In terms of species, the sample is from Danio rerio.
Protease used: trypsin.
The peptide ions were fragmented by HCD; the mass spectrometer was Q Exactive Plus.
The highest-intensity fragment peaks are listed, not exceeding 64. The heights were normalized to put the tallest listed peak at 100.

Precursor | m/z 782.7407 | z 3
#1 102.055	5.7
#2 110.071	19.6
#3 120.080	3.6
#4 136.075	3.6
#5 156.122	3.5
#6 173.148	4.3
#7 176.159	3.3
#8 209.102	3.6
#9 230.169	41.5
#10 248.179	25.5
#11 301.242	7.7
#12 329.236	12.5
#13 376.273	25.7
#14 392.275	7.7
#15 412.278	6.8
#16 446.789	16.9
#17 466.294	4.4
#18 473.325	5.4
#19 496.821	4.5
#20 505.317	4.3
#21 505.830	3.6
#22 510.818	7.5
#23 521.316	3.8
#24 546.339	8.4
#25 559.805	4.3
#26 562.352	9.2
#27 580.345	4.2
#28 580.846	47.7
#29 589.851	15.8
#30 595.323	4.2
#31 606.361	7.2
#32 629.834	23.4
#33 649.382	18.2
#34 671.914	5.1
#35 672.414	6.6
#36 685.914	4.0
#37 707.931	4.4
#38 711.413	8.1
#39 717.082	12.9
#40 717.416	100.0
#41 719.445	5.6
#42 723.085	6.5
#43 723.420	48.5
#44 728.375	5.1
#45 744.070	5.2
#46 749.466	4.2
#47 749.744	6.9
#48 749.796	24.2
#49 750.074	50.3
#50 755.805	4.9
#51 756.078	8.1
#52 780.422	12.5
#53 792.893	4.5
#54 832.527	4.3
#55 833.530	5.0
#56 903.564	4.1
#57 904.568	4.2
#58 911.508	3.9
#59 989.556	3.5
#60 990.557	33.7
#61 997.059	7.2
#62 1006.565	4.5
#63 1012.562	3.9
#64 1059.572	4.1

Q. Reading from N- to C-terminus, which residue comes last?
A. Residue: lysine (K).

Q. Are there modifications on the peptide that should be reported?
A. Yes. Present: a TMT 6/10/11-plex tag on the N-terminus, a TMT 6/10/11-plex tag on K3, phosphorylation on S4, phosphorylation on S8 and a TMT 6/10/11-plex tag on K14.

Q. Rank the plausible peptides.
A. [TMT6plex]-VHK[TMT6plex]S[Phospho]GAAS[Phospho]PLMSWK[TMT6plex] (99%)

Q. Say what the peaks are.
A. 376.273: y1, 562.352: y2, 649.382: y3, 780.422: y4, 329.236: b1, 466.294: b2, 412.278: b3^2, 559.805: b6^2, 595.323: b7^2, 1059.572: y7-98, 446.789: b4-98^2, 510.818: b6-98^2, 546.339: b7-98^2, 629.834: b8-98^2, 301.242: a1, 750.074: p-98^3, 110.071: imm(H), 230.169: whole tag